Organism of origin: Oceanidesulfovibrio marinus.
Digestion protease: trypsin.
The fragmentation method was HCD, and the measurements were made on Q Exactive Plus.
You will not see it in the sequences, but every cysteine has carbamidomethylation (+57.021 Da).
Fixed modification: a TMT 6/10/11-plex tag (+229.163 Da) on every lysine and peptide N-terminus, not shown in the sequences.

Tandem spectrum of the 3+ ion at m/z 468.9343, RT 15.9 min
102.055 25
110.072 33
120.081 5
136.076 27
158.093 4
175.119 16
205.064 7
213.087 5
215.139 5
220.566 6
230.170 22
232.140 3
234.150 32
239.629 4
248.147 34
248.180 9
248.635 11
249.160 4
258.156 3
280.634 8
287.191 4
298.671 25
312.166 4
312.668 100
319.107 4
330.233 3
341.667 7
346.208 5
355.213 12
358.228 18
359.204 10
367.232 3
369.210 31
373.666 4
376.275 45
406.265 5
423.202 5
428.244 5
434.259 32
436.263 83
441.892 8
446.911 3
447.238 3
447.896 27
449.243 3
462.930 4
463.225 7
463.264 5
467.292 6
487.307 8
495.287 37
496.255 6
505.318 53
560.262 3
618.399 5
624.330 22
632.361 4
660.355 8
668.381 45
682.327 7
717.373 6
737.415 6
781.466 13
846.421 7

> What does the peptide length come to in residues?
Peptide length = 7 residues.

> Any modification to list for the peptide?
Modifications to report: none.

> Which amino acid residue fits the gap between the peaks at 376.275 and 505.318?
For a gap of 129.043, the match is glutamate (E), with residue mass 129.043.

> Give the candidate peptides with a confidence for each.
QHELYEK - confident, 99%

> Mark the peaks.
102.055 (imm. E); 110.072 (imm. H); 136.076 (imm. Y); 230.170 (whole tag); 248.147 (b2 2+); 312.668 (b3 2+); 330.233 (a1); 358.228 (b1); 369.210 (b4 2+); 376.275 (y1); 462.930 (prec-H2O 3+); 463.264 (prec-H2O 3+ M+1); 467.292 (a2); 487.307 (y2-H2O); 495.287 (b2); 505.318 (y2); 624.330 (b3); 668.381 (y3); 737.415 (b4); 781.466 (y4)
Probably co-isolated: GFPEGEHTM[Oxidation]R (3+), giving 175.119 (y1); 423.202 (y3); 434.259 (b2); 560.262 (y4); 660.355 (b4); 717.373 (b5); 846.421 (b6)